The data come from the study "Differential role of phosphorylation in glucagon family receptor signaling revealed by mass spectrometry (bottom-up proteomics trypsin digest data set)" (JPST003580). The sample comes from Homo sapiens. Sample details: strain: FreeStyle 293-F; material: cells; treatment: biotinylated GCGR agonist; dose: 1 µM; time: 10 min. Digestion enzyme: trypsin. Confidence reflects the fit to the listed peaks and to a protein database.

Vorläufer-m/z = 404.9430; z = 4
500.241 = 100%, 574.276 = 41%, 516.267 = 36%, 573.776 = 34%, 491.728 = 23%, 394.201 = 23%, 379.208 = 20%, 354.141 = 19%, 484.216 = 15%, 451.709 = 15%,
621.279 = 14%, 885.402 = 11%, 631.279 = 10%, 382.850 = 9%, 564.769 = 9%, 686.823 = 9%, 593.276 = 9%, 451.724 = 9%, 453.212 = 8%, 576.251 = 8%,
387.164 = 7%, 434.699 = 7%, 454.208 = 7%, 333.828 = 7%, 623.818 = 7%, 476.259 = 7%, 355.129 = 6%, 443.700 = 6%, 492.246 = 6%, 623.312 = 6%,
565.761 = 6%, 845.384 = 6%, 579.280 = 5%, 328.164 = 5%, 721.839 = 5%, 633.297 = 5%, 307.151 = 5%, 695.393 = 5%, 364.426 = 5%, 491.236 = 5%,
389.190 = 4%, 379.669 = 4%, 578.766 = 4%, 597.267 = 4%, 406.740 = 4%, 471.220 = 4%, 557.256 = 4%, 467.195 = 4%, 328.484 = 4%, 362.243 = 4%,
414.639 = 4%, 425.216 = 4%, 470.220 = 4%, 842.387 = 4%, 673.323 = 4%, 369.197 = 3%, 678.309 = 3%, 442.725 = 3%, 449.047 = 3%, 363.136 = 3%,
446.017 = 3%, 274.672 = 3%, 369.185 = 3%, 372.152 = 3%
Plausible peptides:
1) (cam)-QADVFPDRDHFGR	50%
2) QAD(cam)VFPDRDHFGR	10%
The fragments leave the site open.
Measured neutral mass: 1615.743 Da
Ion assignments for the first candidate:
500.241 = 100% y8²⁺, 574.276 = 41% y9²⁺ isotope, 516.267 = 36% y4, 573.776 = 34% y9²⁺, 491.728 = 23% y8-NH3²⁺, 394.201 = 23% y6²⁺, 379.208 = 20% y3, 354.141 = 19% b3-H2O, 484.216 = 15% int(PDRD), 451.709 = 15% y7²⁺,
621.279 = 14% ?, 885.402 = 11% y7-NH3, 631.279 = 10% ?, 382.850 = 9% y9³⁺, 564.769 = 9% y9-H2O²⁺, 686.823 = 9% ?, 593.276 = 9% ?, 451.724 = 9% ?, 453.212 = 8% b4-H2O, 576.251 = 8% ?,
387.164 = 7% int(DRD), 434.699 = 7% ?, 454.208 = 7% ?, 333.828 = 7% y8³⁺, 623.818 = 7% y10²⁺ isotope, 476.259 = 7% ?, 355.129 = 6% b3-NH3, 443.700 = 6% ?, 492.246 = 6% ?, 623.312 = 6% y10²⁺,
565.761 = 6% ?, 845.384 = 6% ?, 579.280 = 5% ?, 328.164 = 5% ?, 721.839 = 5% ?, 633.297 = 5% ?, 307.151 = 5% ?, 695.393 = 5% ?, 364.426 = 5% ?, 491.236 = 5% y8-H2O²⁺,
389.190 = 4% ?, 379.669 = 4% ?, 578.766 = 4% ?, 597.267 = 4% ?, 406.740 = 4% ?, 471.220 = 4% b4, 557.256 = 4% ?, 467.195 = 4% ?, 328.484 = 4% ?, 362.243 = 4% ?,
414.639 = 4% ?, 425.216 = 4% ?, 470.220 = 4% ?, 842.387 = 4% ?, 673.323 = 4% ?, 369.197 = 3% ?, 678.309 = 3% ?, 442.725 = 3% ?, 449.047 = 3% ?, 363.136 = 3% ?,
446.017 = 3% ?, 274.672 = 3% ?, 369.185 = 3% int(PDR), 372.152 = 3% b3